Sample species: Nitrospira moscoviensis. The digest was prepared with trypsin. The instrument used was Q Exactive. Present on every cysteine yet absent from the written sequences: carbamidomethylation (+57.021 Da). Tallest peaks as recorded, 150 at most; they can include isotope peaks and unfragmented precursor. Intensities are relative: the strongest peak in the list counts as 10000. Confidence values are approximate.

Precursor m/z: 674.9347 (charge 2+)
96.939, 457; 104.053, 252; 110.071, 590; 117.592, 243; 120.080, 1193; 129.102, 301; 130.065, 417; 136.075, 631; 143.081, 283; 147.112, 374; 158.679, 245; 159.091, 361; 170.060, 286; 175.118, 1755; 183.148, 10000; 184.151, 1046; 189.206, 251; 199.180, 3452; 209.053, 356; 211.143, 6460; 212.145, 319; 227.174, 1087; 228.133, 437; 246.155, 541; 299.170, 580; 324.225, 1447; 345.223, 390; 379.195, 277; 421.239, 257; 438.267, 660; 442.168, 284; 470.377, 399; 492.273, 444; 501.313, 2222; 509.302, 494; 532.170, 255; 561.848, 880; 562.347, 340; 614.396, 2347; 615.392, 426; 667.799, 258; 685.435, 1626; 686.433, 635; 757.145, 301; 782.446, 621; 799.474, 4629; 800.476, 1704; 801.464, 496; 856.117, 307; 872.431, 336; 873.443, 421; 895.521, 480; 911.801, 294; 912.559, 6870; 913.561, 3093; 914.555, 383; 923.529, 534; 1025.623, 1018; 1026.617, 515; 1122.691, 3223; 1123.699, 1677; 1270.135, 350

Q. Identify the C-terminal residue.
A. Arginine, symbol R.

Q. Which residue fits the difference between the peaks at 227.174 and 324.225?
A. Gap of 97.051 observed, consistent with residue mass 97.053 for proline (P).

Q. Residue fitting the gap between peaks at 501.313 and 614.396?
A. A gap of 113.083 fits leucine or isoleucine (L/I), residue mass 113.084.

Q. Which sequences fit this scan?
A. {"LIPILNALGVVAR": "firm"}

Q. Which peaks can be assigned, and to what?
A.
m/z 175.118: y1
m/z 246.155: y2
m/z 345.223: y3
m/z 501.313: y5
m/z 614.396: y6
m/z 685.435: y7
m/z 799.474: y8
m/z 912.559: y9
m/z 1122.691: y11
m/z 561.848: y11++
m/z 227.174: b2
m/z 324.225: b3
m/z 782.446: y8-NH3
m/z 199.180: a2
m/z 183.148: int IP-CO
m/z 211.143: int IP
m/z 228.133: int LN
m/z 299.170: int LNA
m/z 438.267: int PILN
m/z 509.302: int PILNA
m/z 184.151: int IP-CO isotope
m/z 212.145: int IP isotope
m/z 562.347: y11++ isotope
m/z 686.433: y7 isotope
m/z 800.476: y8 isotope
m/z 913.561: y9 isotope
m/z 1123.699: y11 isotope